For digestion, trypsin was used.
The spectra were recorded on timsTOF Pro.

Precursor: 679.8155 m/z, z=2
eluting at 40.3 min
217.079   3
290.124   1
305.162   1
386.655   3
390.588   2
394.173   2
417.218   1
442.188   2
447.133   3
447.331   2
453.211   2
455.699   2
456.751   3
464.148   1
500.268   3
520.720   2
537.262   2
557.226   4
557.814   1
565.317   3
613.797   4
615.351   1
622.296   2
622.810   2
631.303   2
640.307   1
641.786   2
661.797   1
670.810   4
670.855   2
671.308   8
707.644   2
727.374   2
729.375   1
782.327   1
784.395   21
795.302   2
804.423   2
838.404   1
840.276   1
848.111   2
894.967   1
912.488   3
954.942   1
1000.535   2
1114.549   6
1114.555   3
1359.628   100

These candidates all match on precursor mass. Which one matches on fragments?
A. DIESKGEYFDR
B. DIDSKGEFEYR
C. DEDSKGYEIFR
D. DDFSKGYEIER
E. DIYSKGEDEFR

C. Matched ions (b and y): 1 for A, 1 for B, 9 for C, 1 for D and 1 for E.

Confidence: almost certain
Interpreted peaks: a2+ at 217.079; y2-NH3+ at 305.162; b4+ at 447.133; y7++ at 456.751; y8++ at 500.268; b5-H2O+ at 557.226; y10-NH3++ at 613.797; y10++ at 622.296; precursor-H2O++ at 670.810; precursor-NH3++ at 671.308; y5+ at 727.374; y6+ at 784.395; b7+ at 795.302; y7+ at 912.488; y9+ at 1114.555